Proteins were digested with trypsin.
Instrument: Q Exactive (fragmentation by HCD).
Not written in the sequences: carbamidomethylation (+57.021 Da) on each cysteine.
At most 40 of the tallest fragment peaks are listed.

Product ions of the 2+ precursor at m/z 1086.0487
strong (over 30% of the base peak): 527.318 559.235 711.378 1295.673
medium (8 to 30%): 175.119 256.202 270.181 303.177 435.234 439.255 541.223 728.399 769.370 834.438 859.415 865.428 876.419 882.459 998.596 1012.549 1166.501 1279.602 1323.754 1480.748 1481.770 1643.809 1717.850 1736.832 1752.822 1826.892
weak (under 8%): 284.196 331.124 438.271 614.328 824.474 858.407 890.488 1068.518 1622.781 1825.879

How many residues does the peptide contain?
The peptide is 19 residues long.

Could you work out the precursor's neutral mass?
By the relation M = (m/z − 1.00728) × 2, M is 2170.083 Da.

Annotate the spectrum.
175.119 [y1] | 303.177 [y2] | 614.328 [y5] | 711.378 [y6] | 824.474 [y7] | 1012.549 [y9] | 1295.673 [y11] | 1480.748 [y13] | 1643.809 [y14] | 876.419 [b8] | 858.407 [b8-H2O]

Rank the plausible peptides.
#1 LAQSQYGQPWSTLPPVDQR (confidence 0.99)